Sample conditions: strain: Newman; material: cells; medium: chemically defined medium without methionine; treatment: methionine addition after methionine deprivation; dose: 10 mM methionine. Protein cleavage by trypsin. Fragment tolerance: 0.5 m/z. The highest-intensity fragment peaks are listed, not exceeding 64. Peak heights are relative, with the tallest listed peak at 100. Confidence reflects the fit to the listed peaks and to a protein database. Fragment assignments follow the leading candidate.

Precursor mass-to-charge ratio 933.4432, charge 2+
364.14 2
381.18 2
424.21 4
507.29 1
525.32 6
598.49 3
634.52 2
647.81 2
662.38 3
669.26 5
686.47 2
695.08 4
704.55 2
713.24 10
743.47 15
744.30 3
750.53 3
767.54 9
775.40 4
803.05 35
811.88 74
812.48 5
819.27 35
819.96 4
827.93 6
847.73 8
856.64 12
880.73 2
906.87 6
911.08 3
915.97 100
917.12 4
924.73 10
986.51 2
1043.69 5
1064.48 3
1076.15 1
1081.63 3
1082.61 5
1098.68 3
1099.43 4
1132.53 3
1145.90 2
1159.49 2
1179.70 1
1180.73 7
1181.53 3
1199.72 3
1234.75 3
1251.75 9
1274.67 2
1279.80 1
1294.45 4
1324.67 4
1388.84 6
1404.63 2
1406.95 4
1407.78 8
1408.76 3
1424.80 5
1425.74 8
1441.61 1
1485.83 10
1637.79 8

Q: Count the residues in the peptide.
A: The peptide has 16 residues.

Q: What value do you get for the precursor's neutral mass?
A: Neutral mass: 1864.872 Da; formula: (m/z − 1.00728) × 2.

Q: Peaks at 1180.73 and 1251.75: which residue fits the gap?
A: Observed difference: 71.02. Matching residue: alanine (A). Residue mass: 71.04.

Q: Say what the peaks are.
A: y14++ (811.88), y14-H2O++ (803.05), b14-H2O++ (819.27), y13++ (743.47), b15++ (856.64), precursor-H2O++ (924.73), y13 (1485.83), y11 (1251.75), y7 (767.54), b14-NH3 (1637.79), b12-NH3 (1425.74), y10 (1180.73), y12 (1388.84), y5 (525.32), y9 (1043.69), b6-NH3 (669.26), b12-H2O (1424.80), b9-NH3 (1082.61), y12++ (695.08), y4 (424.21), b11-NH3 (1324.67), y7-NH3 (750.53), y11-NH3 (1234.75), b9-H2O (1081.63), y8 (880.73), b3 (381.18), b6 (686.47), b8 (986.51)

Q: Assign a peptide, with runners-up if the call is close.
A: QDHPHAHYINQTPDGK(+8) 0.99

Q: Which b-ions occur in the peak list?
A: b3, b6, b8 and b15.

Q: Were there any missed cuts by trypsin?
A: Count: 0.